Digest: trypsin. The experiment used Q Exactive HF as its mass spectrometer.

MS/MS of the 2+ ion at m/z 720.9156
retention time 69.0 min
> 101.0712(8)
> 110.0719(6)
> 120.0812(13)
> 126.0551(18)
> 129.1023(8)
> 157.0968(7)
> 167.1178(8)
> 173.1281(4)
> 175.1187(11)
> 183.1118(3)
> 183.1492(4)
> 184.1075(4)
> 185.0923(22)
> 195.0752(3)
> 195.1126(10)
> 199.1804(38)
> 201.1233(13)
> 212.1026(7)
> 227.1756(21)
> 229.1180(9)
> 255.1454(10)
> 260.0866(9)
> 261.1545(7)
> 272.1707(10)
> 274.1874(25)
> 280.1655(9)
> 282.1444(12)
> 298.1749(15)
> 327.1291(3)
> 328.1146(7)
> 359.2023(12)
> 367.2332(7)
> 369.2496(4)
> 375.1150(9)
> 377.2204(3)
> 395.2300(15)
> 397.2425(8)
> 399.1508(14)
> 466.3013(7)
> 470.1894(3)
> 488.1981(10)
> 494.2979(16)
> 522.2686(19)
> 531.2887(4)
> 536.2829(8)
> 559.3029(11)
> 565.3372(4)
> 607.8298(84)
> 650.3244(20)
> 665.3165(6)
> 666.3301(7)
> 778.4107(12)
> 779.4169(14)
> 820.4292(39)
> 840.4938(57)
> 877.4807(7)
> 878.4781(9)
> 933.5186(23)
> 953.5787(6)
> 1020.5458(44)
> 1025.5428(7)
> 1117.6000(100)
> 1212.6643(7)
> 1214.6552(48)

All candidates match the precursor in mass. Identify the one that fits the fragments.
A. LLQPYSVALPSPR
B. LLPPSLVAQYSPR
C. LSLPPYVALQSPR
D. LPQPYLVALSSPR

B. The b and y ions that match come to 6 for A, 13 for B, 5 for C and 3 for D.

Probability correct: 0.99
Annotation: 101.0712 is imm(Q), 157.0968 is PS-CO internal, 167.1178 is PP-CO internal, 173.1281 is SL-CO internal, 175.1187 is y1, 183.1118 is SL-H2O internal, 185.0923 is PS internal, 195.1126 is PP internal, 199.1804 is a2, 201.1233 is SL internal, 227.1756 is b2, 255.1454 is y2-NH3, 272.1707 is y2, 280.1655 is PSL-H2O internal, 282.1444 is PPS internal, 298.1749 is PSL internal, 359.2023 is y3, 395.2300 is LPPS internal, 397.2425 is PSLV internal, 494.2979 is PPSLV internal, 522.2686 is y4, 559.3029 is y10^2+, 565.3372 is PPSLVA internal, 607.8298 is y11^2+, 650.3244 is y5, 820.4292 is y7, 933.5186 is y8, 1020.5458 is y9, 1117.6000 is y10, 1214.6552 is y11
Further peaks fit a co-eluting peptide: QTDAFVLEFQGGK, 2+, precursor 720.36. Ions: 261.1545 is y3, 536.2829 is y5, 778.4107 is y7, 877.4807 is y8